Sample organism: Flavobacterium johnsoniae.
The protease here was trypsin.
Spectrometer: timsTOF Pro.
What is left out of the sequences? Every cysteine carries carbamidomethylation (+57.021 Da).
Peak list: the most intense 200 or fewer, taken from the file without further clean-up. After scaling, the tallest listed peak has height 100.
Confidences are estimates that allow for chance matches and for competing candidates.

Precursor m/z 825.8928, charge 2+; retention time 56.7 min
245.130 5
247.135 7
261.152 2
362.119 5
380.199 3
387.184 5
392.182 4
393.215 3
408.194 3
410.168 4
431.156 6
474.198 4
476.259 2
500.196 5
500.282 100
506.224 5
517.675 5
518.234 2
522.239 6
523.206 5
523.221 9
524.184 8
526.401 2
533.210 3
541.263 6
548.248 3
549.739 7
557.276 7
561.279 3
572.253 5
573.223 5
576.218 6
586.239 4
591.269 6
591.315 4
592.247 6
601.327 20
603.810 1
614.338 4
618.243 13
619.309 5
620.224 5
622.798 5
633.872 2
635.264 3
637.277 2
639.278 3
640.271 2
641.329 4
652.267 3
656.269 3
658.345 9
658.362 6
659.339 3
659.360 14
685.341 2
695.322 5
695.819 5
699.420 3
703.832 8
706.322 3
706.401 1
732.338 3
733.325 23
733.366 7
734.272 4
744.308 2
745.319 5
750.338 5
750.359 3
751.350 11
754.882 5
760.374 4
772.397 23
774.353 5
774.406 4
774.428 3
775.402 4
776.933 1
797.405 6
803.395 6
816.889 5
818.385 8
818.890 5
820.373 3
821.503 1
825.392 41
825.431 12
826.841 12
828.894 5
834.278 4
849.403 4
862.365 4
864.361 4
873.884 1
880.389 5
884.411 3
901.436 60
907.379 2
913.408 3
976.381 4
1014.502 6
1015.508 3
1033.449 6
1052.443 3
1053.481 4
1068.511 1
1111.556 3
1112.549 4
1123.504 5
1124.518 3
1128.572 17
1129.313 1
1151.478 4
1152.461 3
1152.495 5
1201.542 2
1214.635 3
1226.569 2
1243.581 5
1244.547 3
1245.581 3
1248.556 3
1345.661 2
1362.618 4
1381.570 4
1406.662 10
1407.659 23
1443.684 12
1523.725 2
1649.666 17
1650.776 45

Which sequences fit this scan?
  MLYDNIENGTPIDR (prob. 0.99)

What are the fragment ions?
500.282 (y4), 901.436 (y8), 1650.776 (parent), 772.397 (y7), 733.325 (b6-NH3), 601.327 (y5), 1128.572 (y10), 1406.662 (y12), 658.345 (y6), 523.221 (b4), 703.832 (y12++), 1033.449 (b9-NH3), 1014.502 (y9), 506.224 (internal LYDN), 816.889 (parent-H2O++), 695.819 (y12-NH3++ isotope), 1243.581 (y11), 695.322 (y12-NH3++), 245.130 (b2), 760.374 (y13++), 392.182 (internal LYD), 862.365 (b7-NH3), 641.329 (y6-NH3), 732.338 (b6-H2O), 1248.556 (b11), 1015.508 (y9 isotope), 750.359 (b6), 380.199 (a3), 884.411 (y8-NH3), 1111.556 (y10-NH3), 408.194 (b3), 1226.569 (y11-NH3)

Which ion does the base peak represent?
Identity of m/z 500.282: y4 - the last 4 residues (PIDR), charge 1+.

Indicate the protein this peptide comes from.
Glycine/D-amino acid oxidase (SAMN05444388_10138, A0A1M5FPL2), residues 324 to 337.

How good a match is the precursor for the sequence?
Theoretical m/z 825.8932; mass error -0.5 ppm.

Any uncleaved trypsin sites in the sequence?
Missed sites: 0.